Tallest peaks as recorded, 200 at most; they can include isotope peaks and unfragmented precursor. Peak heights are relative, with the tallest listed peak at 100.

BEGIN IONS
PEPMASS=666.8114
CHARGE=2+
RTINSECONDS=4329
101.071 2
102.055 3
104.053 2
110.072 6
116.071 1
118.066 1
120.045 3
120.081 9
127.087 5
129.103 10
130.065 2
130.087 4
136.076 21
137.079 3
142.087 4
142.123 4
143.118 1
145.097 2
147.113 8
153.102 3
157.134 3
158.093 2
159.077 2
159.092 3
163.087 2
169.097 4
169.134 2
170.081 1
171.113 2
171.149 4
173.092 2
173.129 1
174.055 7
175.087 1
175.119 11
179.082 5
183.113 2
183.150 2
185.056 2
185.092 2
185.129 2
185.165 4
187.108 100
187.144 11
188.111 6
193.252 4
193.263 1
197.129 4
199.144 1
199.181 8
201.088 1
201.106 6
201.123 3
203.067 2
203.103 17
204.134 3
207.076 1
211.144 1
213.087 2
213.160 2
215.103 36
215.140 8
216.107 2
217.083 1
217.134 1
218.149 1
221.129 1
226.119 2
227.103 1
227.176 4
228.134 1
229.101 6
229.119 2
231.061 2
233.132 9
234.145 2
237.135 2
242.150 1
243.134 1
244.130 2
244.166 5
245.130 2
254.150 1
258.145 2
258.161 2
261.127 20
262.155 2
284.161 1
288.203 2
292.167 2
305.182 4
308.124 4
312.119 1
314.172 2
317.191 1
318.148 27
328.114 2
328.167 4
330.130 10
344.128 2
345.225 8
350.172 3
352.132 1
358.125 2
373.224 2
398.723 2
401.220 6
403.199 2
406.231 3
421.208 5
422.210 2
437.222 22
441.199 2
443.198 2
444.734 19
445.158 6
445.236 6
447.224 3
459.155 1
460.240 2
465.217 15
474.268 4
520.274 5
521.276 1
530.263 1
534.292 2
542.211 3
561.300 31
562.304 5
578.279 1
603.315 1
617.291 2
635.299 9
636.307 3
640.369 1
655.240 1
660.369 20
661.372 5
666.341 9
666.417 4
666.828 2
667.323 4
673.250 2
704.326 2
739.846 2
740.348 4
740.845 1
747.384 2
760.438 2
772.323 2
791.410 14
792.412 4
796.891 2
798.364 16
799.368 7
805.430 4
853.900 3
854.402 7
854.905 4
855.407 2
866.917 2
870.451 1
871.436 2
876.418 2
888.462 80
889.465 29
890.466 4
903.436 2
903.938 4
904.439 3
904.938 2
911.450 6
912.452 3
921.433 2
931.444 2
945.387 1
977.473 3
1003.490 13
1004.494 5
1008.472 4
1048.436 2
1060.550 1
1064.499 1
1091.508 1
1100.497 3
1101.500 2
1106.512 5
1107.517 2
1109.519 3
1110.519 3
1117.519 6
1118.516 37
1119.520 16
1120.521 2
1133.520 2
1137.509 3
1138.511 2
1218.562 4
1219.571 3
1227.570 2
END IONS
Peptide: DVDDPMVSQ[Deamidated]GLR (very strong)
Modified residues: deamidation on Q9
Formula: C54H89N15O22S
Theoretical neutral mass: 1331.6027 Da
Share of listed intensity explained: 51%
Bonds covered: 10 of 11
Neutral mass: 1331.608 Da
Stretches of unproven order: D1-V2
Ion assignments:
| m/z | ion |
|---|---|
| 104.05 | immonium M |
| 143.12 | int(GL-CO) |
| 158.09 | y1-NH3 |
| 171.11 | int(GL) |
| 175.12 | y1 |
| 185.09 | int(DP-CO) |
| 187.11 | a2 |
| 188.11 | a2 iso1 |
| 201.11 | int(PM-CO) |
| 203.07 | int(DD-CO) |
| 213.09 | int(DP) |
| 215.10 | b2 |
| 216.11 | b2 iso1 |
| 217.08 | int(SQ[Deamidated]) |
| 229.10 | int(PM) |
| 231.06 | int(DD) |
| 288.20 | y2 |
| 312.12 | b3-H2O |
| 318.15 | int(MVS) |
| 328.11 | int(DDP) |
| 328.17 | int(PMV) |
| 330.13 | b3 |
| 344.13 | int(DPM) |
| 345.23 | y3 |
| 443.20 | int(DPMV) |
| 444.73 | y8 2+ |
| 445.16 | b4 |
| 445.24 | y8 2+ iso1 |
| 459.16 | int(DDPM) |
| 474.27 | y4 |
| 542.21 | b5 |
| 561.30 | y5 |
| 562.30 | y5 iso1 |
| 655.24 | b6-H2O |
| 660.37 | y6 |
| 661.37 | y6 iso1 |
| 673.25 | b6 |
| 772.32 | b7 |
| 791.41 | y7 |
| 792.41 | y7 iso1 |
| 870.45 | y8-H2O |
| 871.44 | y8-NH3 |
| 888.46 | y8 |
| 889.47 | y8 iso1 |
| 890.47 | y8 iso2 |
| 1003.49 | y9 |
| 1004.49 | y9 iso1 |
| 1100.50 | y10-H2O |
| 1101.50 | y10-H2O iso1 |
| 1118.52 | y10 |
| 1119.52 | y10 iso1 |
| 1120.52 | y10 iso2 |

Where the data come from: Derived from Homo sapiens. The sample: material: saliva; clinical group: healthy; fraction: 7. The peptides result from digestion with trypsin. Precursors were fragmented using HCD.